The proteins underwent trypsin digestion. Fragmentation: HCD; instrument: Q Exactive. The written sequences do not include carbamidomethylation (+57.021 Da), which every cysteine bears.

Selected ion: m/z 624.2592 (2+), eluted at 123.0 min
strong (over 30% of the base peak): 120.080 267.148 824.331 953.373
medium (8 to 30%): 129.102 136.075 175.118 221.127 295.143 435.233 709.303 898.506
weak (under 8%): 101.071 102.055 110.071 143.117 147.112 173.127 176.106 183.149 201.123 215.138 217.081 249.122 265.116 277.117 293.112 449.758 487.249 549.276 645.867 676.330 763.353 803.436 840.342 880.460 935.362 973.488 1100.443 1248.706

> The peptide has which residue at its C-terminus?
Arginine (R).

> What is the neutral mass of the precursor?
First m/z − 1.00728, then × 2: 1246.504 Da.

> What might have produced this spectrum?
FFEN(deam)CNPYR - 99%

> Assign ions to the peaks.
175.118: y1+
435.233: y3+
549.276: y4+
709.303: y5+
824.331: y6+
953.373: y7+
1100.443: y8+
295.143: b2+
935.362: y7-H2O+
267.148: a2+
249.122: int(FE-CO)
277.117: int(FE)
102.055: imm(E)
120.080: imm(F)
136.075: imm(Y)